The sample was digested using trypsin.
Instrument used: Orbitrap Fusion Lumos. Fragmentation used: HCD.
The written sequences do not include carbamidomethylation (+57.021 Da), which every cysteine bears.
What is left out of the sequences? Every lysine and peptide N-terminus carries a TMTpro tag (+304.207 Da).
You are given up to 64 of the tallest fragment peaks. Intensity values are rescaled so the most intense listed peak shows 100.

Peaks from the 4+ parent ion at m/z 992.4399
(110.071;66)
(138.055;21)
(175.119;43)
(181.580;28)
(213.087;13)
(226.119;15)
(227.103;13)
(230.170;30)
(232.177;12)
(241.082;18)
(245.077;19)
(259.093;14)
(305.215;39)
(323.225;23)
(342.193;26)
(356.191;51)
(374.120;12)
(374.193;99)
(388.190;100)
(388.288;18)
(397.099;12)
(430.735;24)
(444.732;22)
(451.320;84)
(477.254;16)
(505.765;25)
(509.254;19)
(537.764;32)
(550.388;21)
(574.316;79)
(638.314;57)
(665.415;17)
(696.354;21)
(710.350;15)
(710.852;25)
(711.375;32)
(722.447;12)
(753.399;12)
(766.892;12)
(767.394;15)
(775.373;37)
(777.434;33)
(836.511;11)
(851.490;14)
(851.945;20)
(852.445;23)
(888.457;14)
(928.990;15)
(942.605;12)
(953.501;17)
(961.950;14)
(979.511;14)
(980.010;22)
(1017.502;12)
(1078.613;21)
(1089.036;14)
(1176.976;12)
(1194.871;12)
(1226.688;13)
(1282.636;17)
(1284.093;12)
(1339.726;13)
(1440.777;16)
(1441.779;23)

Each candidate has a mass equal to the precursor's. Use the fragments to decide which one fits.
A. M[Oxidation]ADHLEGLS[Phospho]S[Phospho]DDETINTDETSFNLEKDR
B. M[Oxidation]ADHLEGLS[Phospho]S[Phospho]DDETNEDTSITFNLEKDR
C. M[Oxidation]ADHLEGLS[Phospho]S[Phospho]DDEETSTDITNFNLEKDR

Answer C: M[Oxidation]ADHLEGLS[Phospho]S[Phospho]DDEETSTDITNFNLEKDR.

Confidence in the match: 85%
Alternative assignments: M[Oxidation]ADHLEGLSS[Phospho]DDEET[Phospho]STDITNFNLEKDR (confidence 5%)
Explained peaks, taking the likeliest candidate: 175.119 y1 +R | 722.447 y3 +KD | 851.490 y4 +E | 1078.613 y6 +NL | 1339.726 y8 +NF | 1440.777 y9 +T | 777.434 y10++ +I | 928.990 y13++ +STD | 979.511 y14++ +T | 696.354 y15+++ +E | 638.314 b3 +M[Oxidation]AD | 775.373 b4 +H | 388.190 b4++ | 888.457 b5 +L | 444.732 b5++ | 1017.502 b6 +E | 509.254 b6++ | 537.764 b7++ +G | 574.316 b3-CH4SO | 711.375 b4-CH4SO | 953.501 b6-CH4SO | 374.120 internal-DEE | 110.071 Imm-H | 305.215 intact tag | 980.010 y14++ isotope | 1441.779 y9 isotope